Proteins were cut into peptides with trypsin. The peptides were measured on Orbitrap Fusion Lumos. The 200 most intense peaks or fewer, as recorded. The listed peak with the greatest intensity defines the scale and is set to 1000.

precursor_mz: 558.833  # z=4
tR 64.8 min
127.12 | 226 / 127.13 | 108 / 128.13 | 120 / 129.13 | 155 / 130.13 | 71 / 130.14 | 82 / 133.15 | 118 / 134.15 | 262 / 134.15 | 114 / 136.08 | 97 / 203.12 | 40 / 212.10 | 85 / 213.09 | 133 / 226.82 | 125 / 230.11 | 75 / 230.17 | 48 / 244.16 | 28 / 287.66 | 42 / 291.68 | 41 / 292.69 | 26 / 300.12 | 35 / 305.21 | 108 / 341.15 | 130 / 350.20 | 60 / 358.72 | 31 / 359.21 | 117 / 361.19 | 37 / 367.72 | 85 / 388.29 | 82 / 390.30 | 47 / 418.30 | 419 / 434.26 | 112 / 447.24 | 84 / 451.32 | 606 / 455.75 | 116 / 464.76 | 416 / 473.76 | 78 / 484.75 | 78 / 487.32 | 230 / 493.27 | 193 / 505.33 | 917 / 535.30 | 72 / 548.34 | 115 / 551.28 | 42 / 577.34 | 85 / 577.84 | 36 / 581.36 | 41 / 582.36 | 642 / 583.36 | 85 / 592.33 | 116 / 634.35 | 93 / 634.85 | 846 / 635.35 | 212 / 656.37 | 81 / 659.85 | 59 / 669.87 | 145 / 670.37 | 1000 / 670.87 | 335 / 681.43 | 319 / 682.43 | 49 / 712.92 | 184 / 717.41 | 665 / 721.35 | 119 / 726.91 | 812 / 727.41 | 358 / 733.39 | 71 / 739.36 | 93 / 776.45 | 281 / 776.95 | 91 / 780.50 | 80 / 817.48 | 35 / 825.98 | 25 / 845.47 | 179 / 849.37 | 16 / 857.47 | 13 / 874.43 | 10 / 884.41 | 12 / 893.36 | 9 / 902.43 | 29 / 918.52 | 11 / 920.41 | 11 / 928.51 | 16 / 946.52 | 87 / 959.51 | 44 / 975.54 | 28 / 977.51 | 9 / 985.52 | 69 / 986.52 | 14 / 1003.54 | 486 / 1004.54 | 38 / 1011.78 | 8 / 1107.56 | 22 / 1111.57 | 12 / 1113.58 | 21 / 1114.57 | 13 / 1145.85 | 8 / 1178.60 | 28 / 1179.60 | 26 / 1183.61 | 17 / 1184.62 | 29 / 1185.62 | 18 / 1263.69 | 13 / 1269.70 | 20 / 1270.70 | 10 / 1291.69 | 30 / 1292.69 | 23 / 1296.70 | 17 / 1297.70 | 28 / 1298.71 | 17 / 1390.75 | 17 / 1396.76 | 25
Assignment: (tmtpro)-ETGEK(tmtpro)DALVVMK(tmtpro) 0.99
Modifications: a TMTpro tag on the N-terminus, a TMTpro tag on K5 and a TMTpro tag on K12
Calculated mass: 2231.3017 Da
Share of listed intensity explained: 52%
Bond coverage: 10 of 11
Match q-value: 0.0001
Assigned peaks:
ion	m/z
b(7)^2	670.37
b(6)^2	634.85
b(8)^2	726.91
y(2)	582.36
y(1)	451.32
b(8)^2+i	727.41
b(7)^2+i	670.87
y(3)	681.43
b(9)^2	776.45
reporter ion	134.15
reporter ion	127.12
b(6)^2+i	635.35
reporter ion	129.13
reporter ion	128.13
reporter ion	133.15
b(3)	592.33
internal-K(tmtpro)D	548.34
reporter ion	134.15
b(1)	434.26
cleaved tag	305.21
reporter ion	127.13
b(9)^2+i	776.95
b(5)^2	577.34
y(2)+i	583.36
reporter ion	130.14
y(4)	780.50
b(2)	535.30
reporter ion	130.13
y(3)+i	682.43
y(2)^2	291.68
b(5)^2+i	577.84
b(10)^2	825.98